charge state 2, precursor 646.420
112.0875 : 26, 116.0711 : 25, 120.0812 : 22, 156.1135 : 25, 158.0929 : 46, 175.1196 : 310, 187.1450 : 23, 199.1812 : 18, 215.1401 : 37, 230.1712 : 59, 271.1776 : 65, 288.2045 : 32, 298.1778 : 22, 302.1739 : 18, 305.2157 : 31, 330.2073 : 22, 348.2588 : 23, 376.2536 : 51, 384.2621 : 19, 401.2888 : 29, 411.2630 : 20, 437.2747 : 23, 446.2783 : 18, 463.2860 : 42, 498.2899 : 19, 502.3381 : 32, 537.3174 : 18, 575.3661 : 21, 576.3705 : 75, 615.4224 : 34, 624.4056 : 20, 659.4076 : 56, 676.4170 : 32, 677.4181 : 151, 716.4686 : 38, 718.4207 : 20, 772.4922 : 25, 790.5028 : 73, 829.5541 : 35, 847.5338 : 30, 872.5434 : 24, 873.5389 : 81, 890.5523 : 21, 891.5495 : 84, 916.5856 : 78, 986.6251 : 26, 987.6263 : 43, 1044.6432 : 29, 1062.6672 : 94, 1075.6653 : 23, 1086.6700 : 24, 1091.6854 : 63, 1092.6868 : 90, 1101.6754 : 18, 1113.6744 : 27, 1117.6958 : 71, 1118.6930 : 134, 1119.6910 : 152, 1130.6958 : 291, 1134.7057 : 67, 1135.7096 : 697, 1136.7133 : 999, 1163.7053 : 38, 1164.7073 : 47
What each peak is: {"immonium R-NH3": 112.0875, "y1-NH3": 158.0929, "y1": 175.1196, "y2-NH3": 271.1776, "y2": 288.2045, "SLT internal": 302.1739, "cleaved tag": 305.2157, "a1": 348.2588, "b1": 376.2536, "y3-NH3": 384.2621, "y3": 401.2888, "b2": 463.2860, "y4": 502.3381, "b3": 576.3705, "y5": 615.4224, "b4-H2O": 659.4076, "b4": 677.4181, "y6": 716.4686, "b5-H2O": 772.4922, "b5": 790.5028, "y7": 829.5541, "b6-H2O": 873.5389, "b6": 891.5495, "y8": 916.5856, "b7-H2O": 986.6251}
Likeliest peptide: [TMTpro]-ASLTLTLLR - secure
Monoisotopic mass: 1290.8196 Da
Share of listed intensity explained: 30%
Bond coverage: 8 of 8
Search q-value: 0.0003
Protein: Intercellular adhesion molecule 5 (Icam5, Q60625)
Location: 151-159
Protein's organism: Mus musculus
Observed mass: 1290.825 Da

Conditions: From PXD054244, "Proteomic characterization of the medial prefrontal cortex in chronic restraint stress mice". The sample analysed here came from Mus musculus. Recorded for this sample: material: medial prefrontal cortex. For digestion, trypsin was used. Recorded on Orbitrap Fusion Lumos.